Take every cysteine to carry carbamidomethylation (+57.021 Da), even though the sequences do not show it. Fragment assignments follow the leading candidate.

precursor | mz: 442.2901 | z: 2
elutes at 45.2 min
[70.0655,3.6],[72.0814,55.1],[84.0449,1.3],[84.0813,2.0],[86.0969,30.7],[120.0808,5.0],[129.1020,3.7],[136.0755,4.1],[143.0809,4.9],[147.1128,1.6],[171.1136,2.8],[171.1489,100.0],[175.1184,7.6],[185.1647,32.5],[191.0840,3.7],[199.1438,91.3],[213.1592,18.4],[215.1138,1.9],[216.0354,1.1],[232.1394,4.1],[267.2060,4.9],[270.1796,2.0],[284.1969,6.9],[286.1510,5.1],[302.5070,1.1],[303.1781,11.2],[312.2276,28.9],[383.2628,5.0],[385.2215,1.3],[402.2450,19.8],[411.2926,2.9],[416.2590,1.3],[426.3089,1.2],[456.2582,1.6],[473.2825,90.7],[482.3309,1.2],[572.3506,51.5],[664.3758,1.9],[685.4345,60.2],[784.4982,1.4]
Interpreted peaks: 72.08 = imm. V; 86.10 = imm. L/I; 171.11 = internal VA; 171.15 = a2; 175.12 = y1; 185.16 = internal VL-CO; 199.14 = b2; 213.16 = internal VL; 215.11 = y2-NH3; 232.14 = y2; 270.18 = internal VAV; 284.20 = internal LVA; 286.15 = y3-NH3; 303.18 = y3; 312.23 = b3; 383.26 = internal VLVA; 385.22 = y4-NH3; 402.25 = y4; 411.29 = b4; 456.26 = y5-NH3; 473.28 = y5; 482.33 = b5; 572.35 = y6; 685.43 = y7; 784.50 = y8
Best hit: VVLVAVAGR - 99%
Mods: none
Elemental formula: C40H74N12O10
Calculated mass: 882.5651 Da
Error: +0.6 ppm
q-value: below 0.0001
Protein match: PurE domain-containing protein (100122105, A0A7M7G957)
Position in protein: 318-326
Taxon: Nasonia vitripennis
Observed mass: 882.566 Da

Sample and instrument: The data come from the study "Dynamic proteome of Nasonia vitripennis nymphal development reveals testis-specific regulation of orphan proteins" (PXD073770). The sample derives from Nasonia vitripennis. Digestion was done with trypsin. MS used: Q Exactive HF.